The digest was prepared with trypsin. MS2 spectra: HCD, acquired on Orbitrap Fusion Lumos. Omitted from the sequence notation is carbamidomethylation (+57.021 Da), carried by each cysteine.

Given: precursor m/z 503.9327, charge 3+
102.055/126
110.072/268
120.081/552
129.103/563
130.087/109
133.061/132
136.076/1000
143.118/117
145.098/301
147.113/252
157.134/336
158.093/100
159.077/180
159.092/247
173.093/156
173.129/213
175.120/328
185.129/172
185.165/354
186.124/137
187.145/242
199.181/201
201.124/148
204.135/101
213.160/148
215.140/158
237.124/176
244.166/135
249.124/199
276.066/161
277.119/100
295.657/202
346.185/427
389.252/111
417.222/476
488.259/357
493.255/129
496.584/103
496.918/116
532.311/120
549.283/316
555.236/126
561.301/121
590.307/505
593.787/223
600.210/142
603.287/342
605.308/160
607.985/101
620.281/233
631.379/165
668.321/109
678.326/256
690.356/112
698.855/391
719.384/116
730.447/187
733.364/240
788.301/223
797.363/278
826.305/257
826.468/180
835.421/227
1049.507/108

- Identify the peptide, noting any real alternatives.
  IPLHNGSLECTLR
How sure: 99%

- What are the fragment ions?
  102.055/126 [imm E]
110.072/268 [imm H]
120.081/552 [?]
129.103/563 [?]
130.087/109 [?]
133.061/132 [?]
136.076/1000 [?]
143.118/117 [?]
145.098/301 [?]
147.113/252 [?]
157.134/336 [?]
158.093/100 [y(1)-NH3]
159.077/180 [?]
159.092/247 [?]
173.093/156 [?]
173.129/213 [?]
175.120/328 [y(1)]
185.129/172 [?]
185.165/354 [?]
186.124/137 [y(3)-H2O++]
187.145/242 [?]
199.181/201 [?]
201.124/148 [?]
204.135/101 [?]
213.160/148 [?]
215.140/158 [?]
237.124/176 [?]
244.166/135 [?]
249.124/199 [?]
276.066/161 [?]
277.119/100 [?]
295.657/202 [?]
346.185/427 [?]
389.252/111 [y(3)]
417.222/476 [?]
488.259/357 [?]
493.255/129 [?]
496.584/103 [?]
496.918/116 [?]
532.311/120 [?]
549.283/316 [y(4)]
555.236/126 [?]
561.301/121 [?]
590.307/505 [?]
593.787/223 [y(10)++]
600.210/142 [?]
603.287/342 [b(11)-NH3++]
605.308/160 [?]
607.985/101 [?]
620.281/233 [?]
631.379/165 [?]
668.321/109 [?]
678.326/256 [y(5)]
690.356/112 [?]
698.855/391 [y(12)++]
719.384/116 [b(7)]
730.447/187 [?]
733.364/240 [?]
788.301/223 [?]
797.363/278 [?]
826.305/257 [?]
826.468/180 [?]
835.421/227 [?]
1049.507/108 [y(9)]

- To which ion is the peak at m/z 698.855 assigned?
  You are looking at y(12)++ at m/z 698.855, which corresponds to the last 12 residues (PLHNGSLECTLR), charge 2+.